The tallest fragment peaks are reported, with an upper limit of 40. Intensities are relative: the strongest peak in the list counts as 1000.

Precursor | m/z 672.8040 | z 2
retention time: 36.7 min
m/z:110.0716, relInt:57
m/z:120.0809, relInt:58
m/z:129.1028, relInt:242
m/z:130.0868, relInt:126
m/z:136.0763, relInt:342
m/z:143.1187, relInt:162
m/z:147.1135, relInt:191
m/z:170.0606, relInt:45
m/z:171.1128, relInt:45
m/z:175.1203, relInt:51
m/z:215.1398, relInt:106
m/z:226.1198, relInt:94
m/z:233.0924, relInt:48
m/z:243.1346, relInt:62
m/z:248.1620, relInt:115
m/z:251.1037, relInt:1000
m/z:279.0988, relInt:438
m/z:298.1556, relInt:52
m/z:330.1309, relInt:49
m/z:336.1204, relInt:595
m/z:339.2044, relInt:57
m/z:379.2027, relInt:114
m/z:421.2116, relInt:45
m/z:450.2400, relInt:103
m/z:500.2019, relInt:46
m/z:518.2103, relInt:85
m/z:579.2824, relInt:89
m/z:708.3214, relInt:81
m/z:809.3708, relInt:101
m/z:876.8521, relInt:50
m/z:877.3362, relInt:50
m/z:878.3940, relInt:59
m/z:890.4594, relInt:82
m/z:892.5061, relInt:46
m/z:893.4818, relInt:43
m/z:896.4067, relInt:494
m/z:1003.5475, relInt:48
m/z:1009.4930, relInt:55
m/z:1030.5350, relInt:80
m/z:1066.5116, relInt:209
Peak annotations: 147.1135 (y1+), 248.1620 (y2+), 379.2027 (y3+), 450.2400 (y4+), 579.2824 (y5+), 708.3214 (y6+), 809.3708 (y7+), 896.4067 (y8+), 1009.4930 (y9+), 1066.5116 (y10+), 279.0988 (b2+), 336.1204 (b3+), 129.1028 (y1-H2O+), 130.0868 (y1-NH3+), 878.3940 (y8-H2O+), 251.1037 (a2+), 143.1187 (GI-CO internal), 171.1128 (GI internal), 330.1309 (EEA internal), 421.2116 (YGIS internal), 136.0763 (imm. Y)
Proposed peptide: DYGISTEEAMTK
Reliability: 99%
Could also be: none in contention
Modified residues: none
Chemical formula: C56H89N13O23S
Theoretical neutral mass: 1343.5915 Da
Matched intensity: 80%
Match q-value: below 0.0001

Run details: The sample was digested using trypsin. Precursor fragmentation: HCD.